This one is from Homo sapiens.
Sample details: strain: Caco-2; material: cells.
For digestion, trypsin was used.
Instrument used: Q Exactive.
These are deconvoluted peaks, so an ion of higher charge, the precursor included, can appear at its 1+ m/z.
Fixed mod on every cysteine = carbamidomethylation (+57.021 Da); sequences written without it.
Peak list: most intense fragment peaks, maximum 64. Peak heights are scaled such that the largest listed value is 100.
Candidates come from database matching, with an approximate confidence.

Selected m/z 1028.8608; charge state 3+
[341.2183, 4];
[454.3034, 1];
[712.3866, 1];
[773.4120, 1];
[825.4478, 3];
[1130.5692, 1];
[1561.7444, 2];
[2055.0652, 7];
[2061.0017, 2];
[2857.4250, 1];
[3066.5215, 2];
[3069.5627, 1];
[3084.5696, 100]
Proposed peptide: NIILEEGKEILVGDVGQTVDDPYATFVK plus a sodium ion in place of a proton (+21.982 Da), site not determined
Posterior probability: 40%
Alternatives: something unlisted (60%)
Precursor neutral mass: 3083.561 Da
Assignments: {"3084.5696": "parent", "341.2183": "b3", "825.4478": "y7", "773.4120": "b14 2+", "1130.5692": "b21 2+", "454.3034": "b4", "2857.4250": "y26", "712.3866": "b6"}